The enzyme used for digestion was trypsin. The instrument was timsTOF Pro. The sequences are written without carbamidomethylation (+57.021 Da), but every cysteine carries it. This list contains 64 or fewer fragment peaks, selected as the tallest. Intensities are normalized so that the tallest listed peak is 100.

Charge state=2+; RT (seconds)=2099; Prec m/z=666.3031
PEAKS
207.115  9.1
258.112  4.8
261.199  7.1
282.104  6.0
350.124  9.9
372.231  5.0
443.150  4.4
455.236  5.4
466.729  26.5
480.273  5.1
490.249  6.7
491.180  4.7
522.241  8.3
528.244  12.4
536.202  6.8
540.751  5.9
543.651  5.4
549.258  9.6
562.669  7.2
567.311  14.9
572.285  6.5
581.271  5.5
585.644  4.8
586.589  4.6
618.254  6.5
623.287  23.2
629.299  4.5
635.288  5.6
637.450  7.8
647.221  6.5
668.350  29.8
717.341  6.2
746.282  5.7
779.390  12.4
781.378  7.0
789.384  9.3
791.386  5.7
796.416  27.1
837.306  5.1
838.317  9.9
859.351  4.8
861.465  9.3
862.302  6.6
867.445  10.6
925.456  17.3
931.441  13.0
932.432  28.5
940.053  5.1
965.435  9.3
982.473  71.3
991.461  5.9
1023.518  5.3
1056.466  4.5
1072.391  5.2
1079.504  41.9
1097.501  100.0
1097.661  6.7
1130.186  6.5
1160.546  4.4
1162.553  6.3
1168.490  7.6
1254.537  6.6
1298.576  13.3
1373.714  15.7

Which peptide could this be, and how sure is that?
* SFDGEQTSYGLK	0.99

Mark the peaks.
y4 (480.273); y5 (567.311); y6 (668.350); y7 (796.416); y8 (925.456); y9 (982.473); y10 (1097.501); y10 2+ (549.258); b5 (536.202); y7-NH3 (779.390); y9-NH3 (965.435); y10-H2O (1079.504); y10-NH3 2+ (540.751); b6-NH3 (647.221); b11-NH3 (1168.490); a2 (207.115)

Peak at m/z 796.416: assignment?
The ion y7 gives the peak at m/z 796.416; it corresponds to the last 7 residues (QTSYGLK), charge 1+.

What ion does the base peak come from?
Assignment for m/z 1097.501: y10, i.e. the last 10 residues (DGEQTSYGLK), charge 1+.